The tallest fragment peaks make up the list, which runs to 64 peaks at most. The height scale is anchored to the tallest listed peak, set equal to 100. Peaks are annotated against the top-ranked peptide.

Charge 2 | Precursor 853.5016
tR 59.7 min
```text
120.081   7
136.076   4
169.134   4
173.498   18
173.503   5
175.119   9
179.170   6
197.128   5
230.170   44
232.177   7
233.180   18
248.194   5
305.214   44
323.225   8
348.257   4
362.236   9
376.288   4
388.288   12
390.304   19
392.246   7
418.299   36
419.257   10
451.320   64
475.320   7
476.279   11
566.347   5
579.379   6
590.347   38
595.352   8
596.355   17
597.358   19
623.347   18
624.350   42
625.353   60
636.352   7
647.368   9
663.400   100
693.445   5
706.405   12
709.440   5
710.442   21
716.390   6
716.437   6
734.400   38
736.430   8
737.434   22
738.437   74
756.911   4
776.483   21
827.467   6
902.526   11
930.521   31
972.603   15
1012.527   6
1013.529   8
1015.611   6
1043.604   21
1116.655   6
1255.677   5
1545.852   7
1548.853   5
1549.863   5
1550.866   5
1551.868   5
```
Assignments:
451.320,y1
566.347,y2
663.400,y3
776.483,y4
972.603,y6
1116.655,y8
418.299,b1
475.320,b2
590.347,b3
647.368,b4
734.400,b5
930.521,b7
1043.604,b8
1255.677,b10
716.390,b5-18
390.304,a1
706.405,a5
902.526,a7
1015.611,a8
169.134,PV-28 internal
197.128,PV internal
305.214,whole tag
Call: (+304.21)-IGDGSPVLPDK(+304.21) (prob. 99%)
Modifications: a TMTpro tag on the N-terminus and a TMTpro tag on K11; Calculated mass: 1704.9907 Da; Precursor mass error: -1.2 ppm; Explained intensity: 47%

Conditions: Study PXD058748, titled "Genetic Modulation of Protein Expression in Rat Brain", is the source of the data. Taxon: Rattus norvegicus. Sample details: material: whole brain. Proteolysis was carried out with trypsin. Instrument: Orbitrap Fusion; fragmentation: HCD.